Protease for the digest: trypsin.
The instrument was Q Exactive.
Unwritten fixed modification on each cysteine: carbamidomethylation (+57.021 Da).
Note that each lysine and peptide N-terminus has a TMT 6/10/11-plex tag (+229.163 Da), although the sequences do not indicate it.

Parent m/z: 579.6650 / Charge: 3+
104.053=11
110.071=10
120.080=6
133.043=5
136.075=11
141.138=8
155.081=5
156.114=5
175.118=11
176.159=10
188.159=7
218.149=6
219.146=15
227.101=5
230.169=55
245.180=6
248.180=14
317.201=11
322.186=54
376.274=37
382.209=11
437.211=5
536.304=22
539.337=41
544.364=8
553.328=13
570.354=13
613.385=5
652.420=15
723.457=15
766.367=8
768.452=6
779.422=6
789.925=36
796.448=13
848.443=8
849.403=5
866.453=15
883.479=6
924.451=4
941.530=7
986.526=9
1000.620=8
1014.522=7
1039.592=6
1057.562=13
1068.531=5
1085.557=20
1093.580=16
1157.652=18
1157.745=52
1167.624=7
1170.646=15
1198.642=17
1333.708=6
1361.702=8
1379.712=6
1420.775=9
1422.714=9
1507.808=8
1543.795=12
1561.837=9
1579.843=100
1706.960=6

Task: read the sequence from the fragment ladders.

A neutral mass of 1735.973 Da follows from the precursor at m/z 579.6650 with charge 3+.

y series, read from the C-terminus, beginning at water plus a proton (19.018):
y1 376.274: +357.256 = K(+229.16)
y2 539.337: +163.063 = Y
y3 652.420: +113.083 = L/I
y4 723.457: +71.037 = A
y6 941.530: +218.073 = a gap, perhaps A + M(+15.99), or M + S
y8 1167.624: +226.094 = a gap, perhaps E + P
y10 1420.775: +253.151 = a gap, perhaps P + R
MH+ exceeds the last y ion by 316.21, corresponding to S with the terminal +229.16

For the b series, read from the N-terminus and start from a proton (1.007):
b1 317.201: +316.194 = S with the terminal +229.16
b3 570.354: +253.153 = a gap, perhaps P + R
b5 796.448: +226.094 = a gap, perhaps E + P
b6 883.479: +87.031 = S
b7 1014.522: +131.043 = M
b8 1085.557: +71.035 = A
b9 1198.642: +113.085 = L/I
b10 1361.702: +163.060 = Y
Step from the last b ion to MH+ less water: 357.27 = K(+229.16)

The steps fix S(253.153 Da)(226.094 Da)SMALYK, where a mass stands for residues that they leave open. Read L as L or I.

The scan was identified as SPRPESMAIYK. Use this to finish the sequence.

253.153 = PR (calculated 253.154)
226.094 = PE (calculated 226.095)
Whole peptide: calculated 1735.970 Da, measured 1735.973.

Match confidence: 99%
Labelled peaks:
104.053 → immonium M
136.075 → immonium Y
230.169 → cleaved tag
317.201 → b1+
376.274 → y1+
539.337 → y2+
553.328 → b3-NH3+
570.354 → b3+
652.420 → y3+
723.457 → y4+
768.452 → a5+
779.422 → b5-NH3+
796.448 → b5+
866.453 → b6-NH3+
883.479 → b6+
941.530 → y6+
986.526 → a7+
1014.522 → b7+
1057.562 → a8+
1068.531 → b8-NH3+
1085.557 → b8+
1167.624 → y8+
1170.646 → a9+
1198.642 → b9+
1333.708 → a10+
1361.702 → b10+
1420.775 → y10+